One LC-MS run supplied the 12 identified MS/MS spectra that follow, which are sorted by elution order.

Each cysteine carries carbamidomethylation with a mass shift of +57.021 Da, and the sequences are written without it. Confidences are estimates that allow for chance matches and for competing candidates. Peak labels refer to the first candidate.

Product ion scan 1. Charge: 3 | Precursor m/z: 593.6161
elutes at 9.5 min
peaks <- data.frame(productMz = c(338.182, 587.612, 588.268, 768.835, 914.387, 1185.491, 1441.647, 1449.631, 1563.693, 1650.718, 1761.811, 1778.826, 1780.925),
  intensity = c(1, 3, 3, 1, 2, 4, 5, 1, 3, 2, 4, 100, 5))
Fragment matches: y2 (338.182); parent-H2O 3+ (587.612); y8 (914.387); b14 (1441.647); y14 (1563.693); y15 (1650.718); parent (1778.826)
Hits:
  KSLNDAVHSETSGDYR	probable, 90%
Backbone bonds with an ion: 4 of 15
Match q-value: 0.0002
Source protein: Annexin (LOC107824389, A0A1S4CZP1)
Residues whose order the peaks leave open: L3-H8, S9-D14, Y15-R16

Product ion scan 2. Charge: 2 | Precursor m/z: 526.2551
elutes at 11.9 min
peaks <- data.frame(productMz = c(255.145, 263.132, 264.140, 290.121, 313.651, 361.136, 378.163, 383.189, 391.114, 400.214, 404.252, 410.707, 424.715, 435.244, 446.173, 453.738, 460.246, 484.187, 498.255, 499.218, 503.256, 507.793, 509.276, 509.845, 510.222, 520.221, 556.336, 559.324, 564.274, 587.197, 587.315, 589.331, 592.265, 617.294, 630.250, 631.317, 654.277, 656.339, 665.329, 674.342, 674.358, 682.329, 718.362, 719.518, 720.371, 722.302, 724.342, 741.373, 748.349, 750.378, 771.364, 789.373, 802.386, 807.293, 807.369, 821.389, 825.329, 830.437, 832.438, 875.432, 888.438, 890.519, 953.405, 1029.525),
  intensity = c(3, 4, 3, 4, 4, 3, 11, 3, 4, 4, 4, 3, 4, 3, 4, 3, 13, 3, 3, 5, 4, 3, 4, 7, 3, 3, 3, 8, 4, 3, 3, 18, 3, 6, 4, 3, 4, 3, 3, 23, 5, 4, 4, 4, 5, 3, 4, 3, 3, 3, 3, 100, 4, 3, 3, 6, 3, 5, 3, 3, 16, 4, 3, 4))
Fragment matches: b3 (378.163); y4 (460.246); y5 (559.324); b5 (592.265); y6-H2O (656.339); y6 (674.342); y7-H2O (771.364); y7 (789.373); y8 (888.438)
Hits:
  YVDDVVEGR	secure, 99%
Backbone bonds with an ion: 5 of 8
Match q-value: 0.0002
Residues whose order the peaks leave open: V6-R9

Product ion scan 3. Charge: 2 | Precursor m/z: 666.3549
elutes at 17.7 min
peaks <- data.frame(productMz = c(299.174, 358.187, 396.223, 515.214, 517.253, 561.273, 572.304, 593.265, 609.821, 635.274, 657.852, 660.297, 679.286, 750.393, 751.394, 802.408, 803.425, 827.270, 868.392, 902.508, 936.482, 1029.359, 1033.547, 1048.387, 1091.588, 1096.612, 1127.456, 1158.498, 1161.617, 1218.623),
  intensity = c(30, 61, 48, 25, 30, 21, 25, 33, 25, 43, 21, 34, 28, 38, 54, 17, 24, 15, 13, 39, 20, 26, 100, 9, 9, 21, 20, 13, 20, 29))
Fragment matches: b3 (299.174); b4 (396.223); y11-H2O 2+ (572.304); y12 2+ (609.821); parent-NH3 2+ (657.852); y7 (750.393); y9 (936.482); y10 (1033.547); y11 (1161.617); y12 (1218.623)
Hits:
  IGQPSVSQGFVGR	probable, 90%
Backbone bonds with an ion: 5 of 12
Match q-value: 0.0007
Residues whose order the peaks leave open: S5-V6, S7-R13

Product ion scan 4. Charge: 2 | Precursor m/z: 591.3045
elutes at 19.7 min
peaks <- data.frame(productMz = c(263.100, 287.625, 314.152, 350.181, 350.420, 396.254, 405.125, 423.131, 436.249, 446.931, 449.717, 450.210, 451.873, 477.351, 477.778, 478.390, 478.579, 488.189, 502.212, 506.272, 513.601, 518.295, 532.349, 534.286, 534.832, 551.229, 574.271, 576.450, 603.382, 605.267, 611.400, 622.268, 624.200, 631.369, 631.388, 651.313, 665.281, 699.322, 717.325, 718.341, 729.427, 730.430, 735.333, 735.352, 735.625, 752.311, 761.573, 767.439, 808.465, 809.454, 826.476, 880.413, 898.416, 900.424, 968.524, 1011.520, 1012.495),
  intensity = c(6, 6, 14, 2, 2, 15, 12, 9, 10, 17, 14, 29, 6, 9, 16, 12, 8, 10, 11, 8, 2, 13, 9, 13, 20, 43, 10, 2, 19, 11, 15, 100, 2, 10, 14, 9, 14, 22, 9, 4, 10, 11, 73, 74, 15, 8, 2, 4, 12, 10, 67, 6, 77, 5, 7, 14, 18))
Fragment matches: internal SDDS (405.125); y8 2+ (449.717); y5 (551.229); y6 (622.268); b6 (631.388); y7 (735.352); y8-H2O (880.413); y8 (898.416)
Hits:
  AVLYLASDDSK	probable, 90%
Backbone bonds with an ion: 4 of 10
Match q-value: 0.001
Residues whose order the peaks leave open: A1-L3, S7-K11

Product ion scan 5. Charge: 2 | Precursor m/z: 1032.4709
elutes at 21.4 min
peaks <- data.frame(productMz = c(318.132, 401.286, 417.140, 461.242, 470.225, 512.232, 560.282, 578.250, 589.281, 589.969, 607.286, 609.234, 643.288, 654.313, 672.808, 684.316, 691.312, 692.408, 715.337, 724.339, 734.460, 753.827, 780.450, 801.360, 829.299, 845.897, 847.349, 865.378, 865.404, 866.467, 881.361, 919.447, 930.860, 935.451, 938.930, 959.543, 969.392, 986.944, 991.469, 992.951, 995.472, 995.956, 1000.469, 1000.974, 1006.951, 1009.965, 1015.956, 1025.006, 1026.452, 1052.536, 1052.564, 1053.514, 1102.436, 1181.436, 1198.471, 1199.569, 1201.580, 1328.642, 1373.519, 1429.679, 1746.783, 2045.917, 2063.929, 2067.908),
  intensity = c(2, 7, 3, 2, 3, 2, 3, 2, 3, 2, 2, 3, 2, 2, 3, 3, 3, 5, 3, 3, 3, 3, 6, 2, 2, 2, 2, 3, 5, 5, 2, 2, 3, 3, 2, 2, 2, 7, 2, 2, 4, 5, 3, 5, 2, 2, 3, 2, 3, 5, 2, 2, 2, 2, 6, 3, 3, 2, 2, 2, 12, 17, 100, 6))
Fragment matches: b3 (318.132); y3 (401.286); b5-H2O (470.225); y6 (692.408); y13 2+ (715.337); b8-CH4SO (801.360); b8-H2O (847.349); b8 (865.378); y16-NH3 2+ (865.404); y8 (866.467); parent-CH4SO 2+ (1000.469); parent-CH4SO 2+ 13C (1000.974); y10 (1052.536); b11 (1198.471); y11 (1199.569); y13 (1429.679); y16 (1746.783); parent (2063.929)
Hits:
  STEGLM(ox)TEM(ox)GESSGAYIIR	probable, 90%
Backbone bonds with an ion: 7 of 18
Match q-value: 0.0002
Source protein: Sucrose-phosphate synthase (SPSA, Q9SNY7)
Residues whose order the peaks leave open: S1-E3, G4-M6, T7-E8, G10-E11, G14-Y16, I17-R19

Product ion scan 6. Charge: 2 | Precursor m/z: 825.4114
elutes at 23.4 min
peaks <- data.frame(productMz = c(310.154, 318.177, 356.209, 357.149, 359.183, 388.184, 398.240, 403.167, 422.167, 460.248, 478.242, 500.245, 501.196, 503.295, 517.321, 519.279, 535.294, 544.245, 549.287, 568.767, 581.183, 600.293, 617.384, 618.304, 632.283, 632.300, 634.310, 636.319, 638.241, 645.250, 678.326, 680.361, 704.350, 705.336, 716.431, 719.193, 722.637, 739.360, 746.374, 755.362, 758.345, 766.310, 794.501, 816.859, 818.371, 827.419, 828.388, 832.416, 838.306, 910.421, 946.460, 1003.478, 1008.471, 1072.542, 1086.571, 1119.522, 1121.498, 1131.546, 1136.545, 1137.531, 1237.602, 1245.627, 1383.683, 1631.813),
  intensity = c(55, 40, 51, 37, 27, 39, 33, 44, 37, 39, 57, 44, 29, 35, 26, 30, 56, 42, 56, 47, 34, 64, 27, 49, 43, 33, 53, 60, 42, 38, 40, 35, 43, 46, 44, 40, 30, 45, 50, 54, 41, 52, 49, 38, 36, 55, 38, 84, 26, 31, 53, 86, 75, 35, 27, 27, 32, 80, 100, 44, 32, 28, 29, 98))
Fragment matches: b3-H2O (388.184); y4 (460.248); b4 (519.279); y6 (632.300); b6 (704.350); y8 (832.416); y9 (946.460); y10 (1003.478); y11 (1131.546)
Hits:
  ELYLQGNSIGDEGVR	probable, 90%
Backbone bonds with an ion: 6 of 14
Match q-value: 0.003
Residues whose order the peaks leave open: E1-L4, S8-I9, G10-D11, E12-R15

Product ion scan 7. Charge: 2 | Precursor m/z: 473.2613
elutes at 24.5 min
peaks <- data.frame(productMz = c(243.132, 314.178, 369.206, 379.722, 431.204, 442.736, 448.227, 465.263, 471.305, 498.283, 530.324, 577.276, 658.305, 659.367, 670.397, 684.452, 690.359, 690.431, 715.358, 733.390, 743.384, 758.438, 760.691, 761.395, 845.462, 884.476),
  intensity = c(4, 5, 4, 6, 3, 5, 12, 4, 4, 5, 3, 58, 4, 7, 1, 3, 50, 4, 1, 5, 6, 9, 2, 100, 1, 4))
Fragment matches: internal LE (243.132); y3-NH3 (431.204); y3 (448.227); b5 (498.283); y4 (577.276); y5 (690.359); y6-H2O (743.384); y6 (761.395)
Hits:
  ALALELCR	secure, 99%
Backbone bonds with an ion: 4 of 7
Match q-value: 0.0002
Residues whose order the peaks leave open: A1-L2, L6-R8

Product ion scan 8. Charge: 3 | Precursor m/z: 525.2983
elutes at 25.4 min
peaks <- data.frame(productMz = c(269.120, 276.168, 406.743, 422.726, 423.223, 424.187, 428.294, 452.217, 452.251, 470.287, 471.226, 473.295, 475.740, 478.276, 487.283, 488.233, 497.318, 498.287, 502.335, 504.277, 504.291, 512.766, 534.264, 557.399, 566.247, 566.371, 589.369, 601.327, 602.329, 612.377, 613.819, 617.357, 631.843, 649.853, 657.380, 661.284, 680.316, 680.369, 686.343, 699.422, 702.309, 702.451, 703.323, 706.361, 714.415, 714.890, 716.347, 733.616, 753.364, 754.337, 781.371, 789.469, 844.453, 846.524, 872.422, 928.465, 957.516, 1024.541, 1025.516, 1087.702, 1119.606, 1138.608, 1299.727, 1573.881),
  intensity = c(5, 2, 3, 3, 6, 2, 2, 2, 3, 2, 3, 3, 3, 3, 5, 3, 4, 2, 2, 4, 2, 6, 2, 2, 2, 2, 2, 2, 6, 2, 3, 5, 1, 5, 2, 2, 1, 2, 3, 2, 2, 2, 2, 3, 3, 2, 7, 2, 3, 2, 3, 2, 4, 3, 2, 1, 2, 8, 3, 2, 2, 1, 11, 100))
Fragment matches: b2 (276.168); y7 2+ (422.726); b8-H2O 2+ (478.276); b8 2+ (487.283); y4 (488.233); b4 (504.277); a5 (589.369); y5 (601.327); b5 (617.357); y11 2+ (649.853); y6 (716.347); y7 (844.453); y8 (957.516)
Hits:
  FKVEIIKDLPEDK	secure, 99%
Backbone bonds with an ion: 7 of 12
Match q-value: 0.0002
Residues whose order the peaks leave open: F1-K2, V3-E4, P10-K13

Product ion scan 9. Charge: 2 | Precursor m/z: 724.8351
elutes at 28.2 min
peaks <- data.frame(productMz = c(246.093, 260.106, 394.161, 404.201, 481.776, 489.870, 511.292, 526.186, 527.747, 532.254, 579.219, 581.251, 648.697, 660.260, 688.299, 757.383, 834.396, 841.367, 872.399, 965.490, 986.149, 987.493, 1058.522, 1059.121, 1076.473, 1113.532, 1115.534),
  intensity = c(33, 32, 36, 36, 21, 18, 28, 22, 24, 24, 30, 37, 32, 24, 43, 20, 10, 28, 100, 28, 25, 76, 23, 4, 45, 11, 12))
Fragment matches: y4 (511.292); y7 (872.399); y10 (1113.532)
Hits:
  FGMGALDDMNHLK	probable, 90%
Backbone bonds with an ion: 3 of 12
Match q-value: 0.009
Source protein: DNA-directed RNA polymerase subunit beta (rpoB, Q3C1G7)
Residues whose order the peaks leave open: F1-M3, G4-L6, D7-M9, N10-K13

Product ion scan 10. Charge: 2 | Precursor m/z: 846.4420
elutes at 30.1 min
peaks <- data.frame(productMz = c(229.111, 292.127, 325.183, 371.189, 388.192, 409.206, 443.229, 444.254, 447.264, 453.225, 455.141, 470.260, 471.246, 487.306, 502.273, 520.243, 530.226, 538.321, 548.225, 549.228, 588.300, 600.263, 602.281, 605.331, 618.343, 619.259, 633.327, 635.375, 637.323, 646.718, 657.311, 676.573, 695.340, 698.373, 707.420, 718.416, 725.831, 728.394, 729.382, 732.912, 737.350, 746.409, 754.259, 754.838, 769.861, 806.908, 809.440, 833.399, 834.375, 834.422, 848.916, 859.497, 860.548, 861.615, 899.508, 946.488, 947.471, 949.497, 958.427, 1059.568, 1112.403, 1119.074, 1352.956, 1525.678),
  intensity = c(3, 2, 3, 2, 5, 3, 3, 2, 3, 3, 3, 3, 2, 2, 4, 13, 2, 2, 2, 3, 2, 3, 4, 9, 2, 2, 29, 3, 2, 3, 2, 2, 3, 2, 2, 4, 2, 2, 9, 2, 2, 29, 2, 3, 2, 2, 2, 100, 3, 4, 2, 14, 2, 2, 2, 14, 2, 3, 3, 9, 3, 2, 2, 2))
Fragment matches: internal QY (292.127); b4 (470.260); internal LDQY (520.243); a5 (605.331); b5 (633.327); a6 (718.416); b6-H2O (728.394); b6-NH3 (729.382); b6 (746.409); y9 (833.399); b7 (859.497); y10 (946.488); y11 (1059.568)
Hits:
  ILDQYLIPSASAGESK	probable, 90%
Backbone bonds with an ion: 4 of 15
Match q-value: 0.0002
Residues whose order the peaks leave open: I1-Q4, P8-K16

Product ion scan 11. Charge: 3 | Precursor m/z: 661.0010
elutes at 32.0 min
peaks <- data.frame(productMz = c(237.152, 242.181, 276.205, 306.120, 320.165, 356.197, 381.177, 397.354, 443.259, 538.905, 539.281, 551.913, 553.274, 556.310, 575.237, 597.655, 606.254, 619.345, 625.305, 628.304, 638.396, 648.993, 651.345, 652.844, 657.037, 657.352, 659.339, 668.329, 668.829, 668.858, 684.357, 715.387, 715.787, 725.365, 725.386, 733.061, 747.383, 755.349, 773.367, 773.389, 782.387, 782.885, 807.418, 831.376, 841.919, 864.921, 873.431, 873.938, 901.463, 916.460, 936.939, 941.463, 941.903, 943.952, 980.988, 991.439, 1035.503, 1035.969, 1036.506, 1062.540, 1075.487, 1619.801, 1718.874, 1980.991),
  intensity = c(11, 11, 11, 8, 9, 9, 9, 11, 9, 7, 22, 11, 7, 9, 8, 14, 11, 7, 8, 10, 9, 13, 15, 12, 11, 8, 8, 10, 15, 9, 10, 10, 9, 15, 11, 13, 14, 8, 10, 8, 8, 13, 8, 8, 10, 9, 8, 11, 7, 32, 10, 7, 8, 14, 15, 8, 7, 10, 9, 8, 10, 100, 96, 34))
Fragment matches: internal YVG (320.165); y11 2+ (668.329); y11 2+ 13C (668.829); b7-H2O (715.387); y6 (747.383); y13-NH3 2+ (773.389); b8-H2O (901.463); y16 2+ (941.463); y9 (1062.540); y14 (1619.801); y15 (1718.874); parent (1980.991)
Hits:
  VYVGNLSWDVTEDDLKK	probable, 90%
Backbone bonds with an ion: 6 of 16
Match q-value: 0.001
Residues whose order the peaks leave open: G4-L6, S7-W8, D9-T11, E12-K17

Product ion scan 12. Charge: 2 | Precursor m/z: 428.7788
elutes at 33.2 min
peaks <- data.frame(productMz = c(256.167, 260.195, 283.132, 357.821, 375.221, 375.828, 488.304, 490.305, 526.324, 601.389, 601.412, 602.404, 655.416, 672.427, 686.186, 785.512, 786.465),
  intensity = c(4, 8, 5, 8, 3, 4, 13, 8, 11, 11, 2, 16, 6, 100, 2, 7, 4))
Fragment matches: b3 (256.167); y2 (260.195); y3 (375.221); y4 (488.304); y5 (601.389); y6 (672.427); y7 (785.512)
Hits:
  ALALIDLK	secure, 98%
Backbone bonds with an ion: 6 of 7
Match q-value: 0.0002
Residues whose order the peaks leave open: L7-K8

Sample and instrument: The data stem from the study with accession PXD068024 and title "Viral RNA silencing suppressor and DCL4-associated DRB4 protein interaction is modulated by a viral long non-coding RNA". The specimen is from Nicotiana benthamiana. The sample: material: leaf; treatment: TurboID-EYFP-p14 (bait); extract: streptavidin enrichment of biotinylated proteins; dose: 200 µM biotin; time: 40 h post-infiltration plus 6 h biotin; method: timsTOF Pro 2, DDA. The digesting enzyme was trypsin.